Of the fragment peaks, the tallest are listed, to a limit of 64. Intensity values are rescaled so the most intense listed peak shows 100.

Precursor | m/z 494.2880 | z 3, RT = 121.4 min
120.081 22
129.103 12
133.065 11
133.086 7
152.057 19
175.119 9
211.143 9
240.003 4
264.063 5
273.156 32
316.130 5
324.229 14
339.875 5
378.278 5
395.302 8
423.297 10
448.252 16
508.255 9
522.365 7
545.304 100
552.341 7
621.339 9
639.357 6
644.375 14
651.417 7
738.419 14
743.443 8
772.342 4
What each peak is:
mz,ion
175.119,y1
448.252,y4
545.304,y5
273.156,y5²⁺
644.375,y6
743.443,y7
316.130,b2
639.357,b5
738.419,b6
508.255,b4-H2O
621.339,b5-H2O
211.143,internal-PL
324.229,internal-PLL
423.297,internal-PLLV
522.365,internal-PLLVV
ID: EWPLLVVVPSSVR
Match probability: 99%
Also possible: n/a
Modified residues: none
Precursor error: -1.9 ppm
Matched intensity: 69%
Cleavages seen: 7 of 12
Organism: Homo sapiens
Residues whose order the peaks leave open: E1-W2, P3-L5, S10-V12

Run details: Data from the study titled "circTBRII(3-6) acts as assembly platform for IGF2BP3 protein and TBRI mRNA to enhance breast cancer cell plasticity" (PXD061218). Derived from Homo sapiens. Experimental condition: strain: MDA-MB-231; material: cell lysate; extract: RNA pull-down with biotinylated antisense probe, on-bead tryptic digest. Proteins were proteolysed with trypsin. The instrument in this experiment was Orbitrap Exploris 480; ions were fragmented by HCD.